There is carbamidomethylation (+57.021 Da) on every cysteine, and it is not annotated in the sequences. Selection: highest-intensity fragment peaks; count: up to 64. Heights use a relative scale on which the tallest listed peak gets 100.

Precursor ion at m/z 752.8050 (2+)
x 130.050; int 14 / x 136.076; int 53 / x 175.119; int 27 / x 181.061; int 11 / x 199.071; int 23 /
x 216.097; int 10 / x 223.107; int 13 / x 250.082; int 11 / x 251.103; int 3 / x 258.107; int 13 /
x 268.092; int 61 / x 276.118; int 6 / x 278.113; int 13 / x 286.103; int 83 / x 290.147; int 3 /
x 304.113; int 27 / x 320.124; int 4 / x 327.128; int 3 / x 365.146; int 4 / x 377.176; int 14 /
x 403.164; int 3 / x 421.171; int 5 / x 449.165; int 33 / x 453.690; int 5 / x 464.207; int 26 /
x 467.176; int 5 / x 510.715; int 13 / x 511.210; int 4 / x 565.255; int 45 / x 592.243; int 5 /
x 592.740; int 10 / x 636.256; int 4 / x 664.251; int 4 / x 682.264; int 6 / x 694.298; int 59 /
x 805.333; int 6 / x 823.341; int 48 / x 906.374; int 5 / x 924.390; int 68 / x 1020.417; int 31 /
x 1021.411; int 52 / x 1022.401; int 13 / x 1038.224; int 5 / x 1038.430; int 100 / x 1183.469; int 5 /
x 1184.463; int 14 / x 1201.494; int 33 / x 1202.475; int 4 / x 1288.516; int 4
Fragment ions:
175.119 → y1
290.147 → y2
377.176 → y3
464.207 → y4
565.255 → y5
694.298 → y6
823.341 → y7
924.390 → y8
1038.430 → y9
1201.494 → y10
1288.516 → y11
130.050 → b1
304.113 → b3
467.176 → b4
682.264 → b6
805.333 → y7-H2O
403.164 → y7-H2O^2+
906.374 → y8-H2O
453.690 → y8-H2O^2+
1020.417 → y9-H2O
1021.411 → y9-NH3
510.715 → y9-H2O^2+
511.210 → y9-NH3^2+
1184.463 → y10-NH3
592.243 → y10-H2O^2+
592.740 → y10-NH3^2+
636.256 → y11-NH3^2+
199.071 → b2-H2O
286.103 → b3-H2O
449.165 → b4-H2O
664.251 → b6-H2O
276.118 → a3
216.097 → internal-NT
223.107 → internal-SY-CO
251.103 → internal-SY
278.113 → internal-YN
365.146 → internal-SYN
136.076 → imm Y
Ranked matches:
- [Acetyl]-SSSYNTEETSSDR, firm
Modified residues: acetylation on the N-terminus
Elemental formula: C58H89N17O30
Calculated monoisotopic mass: 1503.5961 Da
Mass error: -0.5 ppm
Intensity explained: 87%
Bonds covered: 12 of 12
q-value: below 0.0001
Protein's organism: Nezara viridula
Precursor neutral mass: 1503.595 Da

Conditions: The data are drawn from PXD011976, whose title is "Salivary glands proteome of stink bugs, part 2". Sample: Nezara viridula. Sample details: material: salivary glands; sex and stage: mature female; extract: soluble protein extract, trypsin digest. The protein sample was treated with trypsin for digestion. MS/MS acquired on Q Exactive Plus.